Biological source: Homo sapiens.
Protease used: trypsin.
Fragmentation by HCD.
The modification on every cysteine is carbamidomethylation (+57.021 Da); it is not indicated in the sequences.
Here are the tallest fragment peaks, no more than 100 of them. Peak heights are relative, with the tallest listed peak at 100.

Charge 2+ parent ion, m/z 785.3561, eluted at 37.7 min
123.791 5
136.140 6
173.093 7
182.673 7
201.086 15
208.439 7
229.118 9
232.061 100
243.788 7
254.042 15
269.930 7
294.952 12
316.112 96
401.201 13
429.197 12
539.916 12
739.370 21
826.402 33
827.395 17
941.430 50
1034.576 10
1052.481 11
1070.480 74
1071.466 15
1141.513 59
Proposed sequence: AEDLAEDSGSSLYGR (99%)
Modified residues: none
Elemental formula: C64H100N18O28
Calculated monoisotopic mass: 1568.6954 Da
Mass error: +1.4 ppm
Explained intensity: 63%
Bond coverage: 7 of 14
Protein match: Protein APCDD1 (APCDD1, Q8J025)
Residues: 473-487
Taxon: Homo sapiens
Observed mass: 1568.698 Da
Peak identities:
a2	173.093
b2	201.086
internal DL	229.118
b3	316.112
a4	401.201
b4	429.197
y7	739.370
y8	826.402
y9	941.430
y10	1070.480
y11	1141.513